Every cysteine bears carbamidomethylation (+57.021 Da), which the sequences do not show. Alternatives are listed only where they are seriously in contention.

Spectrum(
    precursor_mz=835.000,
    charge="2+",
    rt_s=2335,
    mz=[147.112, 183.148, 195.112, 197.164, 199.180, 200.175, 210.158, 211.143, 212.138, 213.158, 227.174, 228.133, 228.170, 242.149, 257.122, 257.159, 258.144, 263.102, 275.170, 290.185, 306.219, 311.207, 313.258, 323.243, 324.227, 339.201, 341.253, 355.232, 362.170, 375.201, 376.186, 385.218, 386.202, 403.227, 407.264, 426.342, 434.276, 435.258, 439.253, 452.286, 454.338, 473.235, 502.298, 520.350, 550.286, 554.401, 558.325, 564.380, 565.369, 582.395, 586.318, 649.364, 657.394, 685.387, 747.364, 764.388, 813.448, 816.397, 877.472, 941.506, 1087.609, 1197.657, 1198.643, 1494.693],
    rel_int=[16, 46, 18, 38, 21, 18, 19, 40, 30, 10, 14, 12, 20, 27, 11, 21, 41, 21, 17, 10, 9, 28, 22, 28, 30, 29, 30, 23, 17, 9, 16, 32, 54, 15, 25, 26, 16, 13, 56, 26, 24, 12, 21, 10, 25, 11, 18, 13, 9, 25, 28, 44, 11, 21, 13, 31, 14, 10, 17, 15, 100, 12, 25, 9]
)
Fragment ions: y1 = 147.112 | y2 = 275.170 | y3 = 403.227 | y4 = 502.298 | y5 = 649.364 | y6 = 764.388 | y7 = 877.472 | y9 = 1087.609 | b2 = 228.170 | b3 = 341.253 | b4 = 454.338 | b5 = 582.395 | y2-H2O = 257.159 | y2-NH3 = 258.144 | y3-H2O = 385.218 | y3-NH3 = 386.202 | y6-NH3 = 747.364 | y10-H2O = 1197.657 | y10-NH3 = 1198.643 | b2-H2O = 210.158 | b2-NH3 = 211.143 | b3-H2O = 323.243 | b3-NH3 = 324.227 | b5-H2O = 564.380 | b5-NH3 = 565.369 | a2 = 200.175 | a3 = 313.258 | a4 = 426.342 | a5 = 554.401 | IL-CO internal = 199.180 | VI internal = 213.158 | IL internal = 227.174 | VQ internal = 228.133 | LQ internal = 242.149 | QQ internal = 257.122 | DF internal = 263.102 | LQP internal = 339.201 | ILQ internal = 355.232 | DFV internal = 362.170 | FVQ internal = 375.201 | IDF internal = 376.186 | PLID internal = 439.253 | ILQP internal = 452.286 | PLIDF internal = 586.318 | PLIDFV internal = 685.387
Candidate: KVILQPLIDFVQQK
Confidence: confident
Close rivals: nothing close
Modified residues: none; Monoisotopic mass: 1667.9974 Da; Source protein: Protein tyrosine phosphatase (Fjoh_2990, A5FFJ9); Protein positions: 22-35; Organism: Flavobacterium johnsoniae; Precursor neutral mass: 1667.985 Da

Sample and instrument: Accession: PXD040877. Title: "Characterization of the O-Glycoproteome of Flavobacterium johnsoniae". The analysed material came from Flavobacterium johnsoniae UW101. Peptides were produced with trypsin as the protease. Analysis was carried out on Orbitrap Fusion Lumos.